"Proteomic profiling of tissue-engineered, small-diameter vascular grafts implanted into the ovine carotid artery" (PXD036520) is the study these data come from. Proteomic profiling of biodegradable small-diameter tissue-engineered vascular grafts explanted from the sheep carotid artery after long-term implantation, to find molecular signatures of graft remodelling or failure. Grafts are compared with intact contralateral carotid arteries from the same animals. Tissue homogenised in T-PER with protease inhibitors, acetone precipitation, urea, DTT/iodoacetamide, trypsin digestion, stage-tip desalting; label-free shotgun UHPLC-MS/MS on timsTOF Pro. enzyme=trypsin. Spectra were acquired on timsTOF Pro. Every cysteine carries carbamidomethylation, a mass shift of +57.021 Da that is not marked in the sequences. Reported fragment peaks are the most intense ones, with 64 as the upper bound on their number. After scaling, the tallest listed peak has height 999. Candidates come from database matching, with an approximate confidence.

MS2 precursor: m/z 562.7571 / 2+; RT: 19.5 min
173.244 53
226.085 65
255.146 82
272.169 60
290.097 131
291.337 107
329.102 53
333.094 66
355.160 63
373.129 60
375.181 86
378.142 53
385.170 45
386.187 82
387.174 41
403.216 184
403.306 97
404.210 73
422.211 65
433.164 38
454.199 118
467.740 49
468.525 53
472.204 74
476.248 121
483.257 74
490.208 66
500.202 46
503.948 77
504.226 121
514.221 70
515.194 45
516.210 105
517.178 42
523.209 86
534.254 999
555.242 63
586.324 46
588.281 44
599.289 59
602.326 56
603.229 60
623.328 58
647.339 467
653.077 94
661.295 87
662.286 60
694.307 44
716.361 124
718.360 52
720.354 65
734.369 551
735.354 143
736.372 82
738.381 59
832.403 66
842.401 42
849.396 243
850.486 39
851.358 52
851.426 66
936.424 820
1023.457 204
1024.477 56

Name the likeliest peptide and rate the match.
  TSSDSLMMPR	almost certain

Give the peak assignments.
y2-NH3 at 255.146, y2 at 272.169, internal-SSD at 290.097, b4-H2O at 373.129, y3-NH3 at 386.187, y3 at 403.216, y4 at 534.254, y5 at 647.339, y6-H2O at 716.361, y6 at 734.369, y7 at 849.396, y8 at 936.424, y9 at 1023.457

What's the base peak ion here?
The peak at m/z 534.254 is assigned to y4, which represents the last 4 residues (MMPR), charge 1+.